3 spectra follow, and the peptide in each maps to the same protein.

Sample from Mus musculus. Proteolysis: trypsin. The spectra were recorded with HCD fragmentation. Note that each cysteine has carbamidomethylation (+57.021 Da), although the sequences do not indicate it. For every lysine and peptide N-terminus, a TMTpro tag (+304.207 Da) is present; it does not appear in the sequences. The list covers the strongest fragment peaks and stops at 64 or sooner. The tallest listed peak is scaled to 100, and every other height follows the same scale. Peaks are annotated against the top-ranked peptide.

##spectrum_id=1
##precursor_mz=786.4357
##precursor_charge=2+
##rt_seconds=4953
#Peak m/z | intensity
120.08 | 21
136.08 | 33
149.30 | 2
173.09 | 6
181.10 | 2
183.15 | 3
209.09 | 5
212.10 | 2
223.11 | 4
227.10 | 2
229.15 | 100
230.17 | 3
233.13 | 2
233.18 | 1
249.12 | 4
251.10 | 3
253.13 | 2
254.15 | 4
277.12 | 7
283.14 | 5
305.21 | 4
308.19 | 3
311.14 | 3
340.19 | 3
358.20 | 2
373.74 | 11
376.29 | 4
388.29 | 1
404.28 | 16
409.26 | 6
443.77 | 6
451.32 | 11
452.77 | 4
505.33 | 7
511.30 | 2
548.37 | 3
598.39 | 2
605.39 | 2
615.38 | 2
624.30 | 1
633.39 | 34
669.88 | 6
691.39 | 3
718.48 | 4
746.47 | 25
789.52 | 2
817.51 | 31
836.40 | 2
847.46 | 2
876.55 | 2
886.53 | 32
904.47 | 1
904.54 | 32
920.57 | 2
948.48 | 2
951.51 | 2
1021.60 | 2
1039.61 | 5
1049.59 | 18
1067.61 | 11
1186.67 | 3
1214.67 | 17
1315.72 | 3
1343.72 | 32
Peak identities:
m/z 229.15: y2
m/z 358.20: y3
m/z 404.28: b1
m/z 505.33: b2
m/z 633.39: b3
m/z 746.47: b4
m/z 817.51: b5
m/z 904.54: b6
m/z 1067.61: b7
m/z 1214.67: b8
m/z 1343.72: b9
m/z 340.19: y3-H2O
m/z 615.38: b3-H2O
m/z 886.53: b6-H2O
m/z 1049.59: b7-H2O
m/z 376.29: a1
m/z 605.39: a3
m/z 718.48: a4
m/z 789.52: a5
m/z 876.55: a6
m/z 1039.61: a7
m/z 1186.67: a8
m/z 1315.72: a9
m/z 209.09: int. EP-H2O
m/z 223.11: int. SY-CO
m/z 227.10: int. EP
m/z 249.12: int. FE-CO
m/z 251.10: int. SY
m/z 277.12: int. FE
m/z 283.14: int. YF-CO
m/z 311.14: int. YF
m/z 120.08: immonium F
m/z 136.08: immonium Y
m/z 305.21: whole tag
Best candidate: VTQLASYFEPL (0.99)

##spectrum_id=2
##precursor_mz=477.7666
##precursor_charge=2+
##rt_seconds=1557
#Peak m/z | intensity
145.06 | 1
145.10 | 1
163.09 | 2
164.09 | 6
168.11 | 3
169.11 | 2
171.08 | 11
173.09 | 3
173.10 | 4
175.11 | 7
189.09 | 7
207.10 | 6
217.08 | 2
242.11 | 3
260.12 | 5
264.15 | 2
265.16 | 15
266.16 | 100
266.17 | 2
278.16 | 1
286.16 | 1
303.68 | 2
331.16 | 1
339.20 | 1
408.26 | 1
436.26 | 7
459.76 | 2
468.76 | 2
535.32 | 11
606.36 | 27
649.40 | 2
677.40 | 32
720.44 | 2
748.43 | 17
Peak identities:
m/z 207.10: y2
m/z 436.26: b1
m/z 535.32: b2
m/z 606.36: b3
m/z 677.40: b4
m/z 748.43: b5
m/z 189.09: y2-H2O
m/z 260.12: y3-H2O
m/z 331.16: y4-H2O
m/z 408.26: a1
m/z 649.40: a4
m/z 720.44: a5
m/z 468.76: parent-H2O++
m/z 145.10: int. AT-CO
m/z 173.09: int. AT
Best candidate: MVAAATS (0.98)

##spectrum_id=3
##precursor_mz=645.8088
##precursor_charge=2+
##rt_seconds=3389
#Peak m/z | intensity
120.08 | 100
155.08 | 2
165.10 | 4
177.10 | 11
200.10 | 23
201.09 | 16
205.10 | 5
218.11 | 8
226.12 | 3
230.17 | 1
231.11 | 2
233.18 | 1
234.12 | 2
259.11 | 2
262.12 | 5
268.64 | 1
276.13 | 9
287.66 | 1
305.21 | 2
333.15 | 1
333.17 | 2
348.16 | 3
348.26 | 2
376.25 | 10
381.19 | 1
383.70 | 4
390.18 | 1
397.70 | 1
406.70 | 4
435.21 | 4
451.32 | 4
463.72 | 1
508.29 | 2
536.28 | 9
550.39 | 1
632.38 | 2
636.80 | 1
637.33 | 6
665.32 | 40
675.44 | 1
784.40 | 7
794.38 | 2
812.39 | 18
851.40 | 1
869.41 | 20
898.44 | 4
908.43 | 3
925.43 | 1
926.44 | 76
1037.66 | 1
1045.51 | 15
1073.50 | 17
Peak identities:
m/z 218.11: y2
m/z 376.25: b1
m/z 536.28: b2
m/z 665.32: b3
m/z 812.39: b4
m/z 869.41: b5
m/z 926.44: b6
m/z 1073.50: b7
m/z 200.10: y2-H2O
m/z 201.09: y2-NH3
m/z 348.16: y3-NH3
m/z 794.38: b4-H2O
m/z 851.40: b5-H2O
m/z 908.43: b6-H2O
m/z 348.26: a1
m/z 508.29: a2
m/z 637.33: a3
m/z 784.40: a4
m/z 898.44: a6
m/z 1045.51: a7
m/z 636.80: parent-H2O++
m/z 177.10: int. FG-CO
m/z 205.10: int. FG
m/z 262.12: int. FGG
m/z 276.13: int. FQ
m/z 333.15: int. GFQ
m/z 390.18: int. GGFQ
m/z 120.08: immonium F
m/z 305.21: whole tag
Best candidate: ACEFGGFQA (0.99)

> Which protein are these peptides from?
Talin-2 (Tln2, Q71LX4).